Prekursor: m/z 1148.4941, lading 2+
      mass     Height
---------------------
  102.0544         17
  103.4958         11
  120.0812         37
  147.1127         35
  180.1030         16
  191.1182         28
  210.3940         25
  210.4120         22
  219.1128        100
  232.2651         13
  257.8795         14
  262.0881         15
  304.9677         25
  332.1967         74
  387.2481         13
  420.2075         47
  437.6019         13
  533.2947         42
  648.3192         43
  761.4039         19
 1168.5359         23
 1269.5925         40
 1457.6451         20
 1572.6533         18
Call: FALMNM[Oxidation]DGMTYDELDLSGEK
Assignment confidence: favoured, 75%
Could also be: FALM[Oxidation]NMDGMTYDELDLSGEK (outside chance, 25%)
Species: Bacillus subtilis
Peaks accounted for, taking the likeliest candidate:
102.05  immonium E
120.08  immonium F
147.11  y1
191.12  a2
219.11  b2
332.20  b3
420.21  y4
533.29  y5
648.32  y6
761.40  y7
1168.54  y10
1269.59  y11
1457.65  y13

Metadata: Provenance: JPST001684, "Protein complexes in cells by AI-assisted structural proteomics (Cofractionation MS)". The sample under study is from Bacillus subtilis subsp. subtilis str. 168. Recorded for this sample: strain: 168. The digest was prepared with trypsin. Mass spectrometer: Q Exactive.